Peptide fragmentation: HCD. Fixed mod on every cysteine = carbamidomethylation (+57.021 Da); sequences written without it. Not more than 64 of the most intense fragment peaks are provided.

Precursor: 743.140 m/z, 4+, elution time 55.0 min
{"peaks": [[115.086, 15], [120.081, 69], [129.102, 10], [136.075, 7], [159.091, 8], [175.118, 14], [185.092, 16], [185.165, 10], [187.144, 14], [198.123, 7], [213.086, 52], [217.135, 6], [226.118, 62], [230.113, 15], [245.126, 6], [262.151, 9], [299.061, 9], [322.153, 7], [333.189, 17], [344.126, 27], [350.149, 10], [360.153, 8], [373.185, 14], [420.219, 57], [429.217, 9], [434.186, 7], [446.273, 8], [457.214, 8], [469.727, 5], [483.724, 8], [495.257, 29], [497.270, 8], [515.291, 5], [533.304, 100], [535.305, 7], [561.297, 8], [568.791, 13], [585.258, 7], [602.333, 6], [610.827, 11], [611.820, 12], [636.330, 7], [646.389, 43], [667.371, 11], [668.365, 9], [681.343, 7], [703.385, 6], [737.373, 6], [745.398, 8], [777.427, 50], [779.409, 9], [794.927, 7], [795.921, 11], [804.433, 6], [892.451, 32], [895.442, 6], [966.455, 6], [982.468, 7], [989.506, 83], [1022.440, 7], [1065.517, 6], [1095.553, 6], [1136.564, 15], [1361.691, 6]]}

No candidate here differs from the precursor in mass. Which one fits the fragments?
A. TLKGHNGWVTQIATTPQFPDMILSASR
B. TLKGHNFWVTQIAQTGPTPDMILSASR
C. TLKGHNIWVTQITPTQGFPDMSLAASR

TLKGHNGWVTQIATTPQFPDMILSASR (A). Matched b and y ion counts: 17 for A, 11 for B and 3 for C.

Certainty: secure, 99%
Fragment ions: 120.081 -> imm. F, 159.091 -> imm. W, 175.118 -> y1, 185.092 -> int PD-28, 187.144 -> a2, 198.123 -> int PQ-28, 213.086 -> int PD, 226.118 -> int PQ, 230.113 -> int TQ, 245.126 -> y2-17, 262.151 -> y2, 333.189 -> y3, 344.126 -> int PDM, 360.153 -> int FPD, 373.185 -> int PQF, 420.219 -> y4, 457.214 -> int PDMI, 495.257 -> y9(2+), 497.270 -> b9(2+), 515.291 -> y5-18, 533.304 -> y5, 568.791 -> y10(2+), 611.820 -> b11(2+), 646.389 -> y6, 668.365 -> b12(2+), 681.343 -> y12(2+), 745.398 -> b14-18(2+), 777.427 -> y7, 795.921 -> b15-18(2+), 892.451 -> y8, 989.506 -> y9, 1136.564 -> y10, 1361.691 -> y12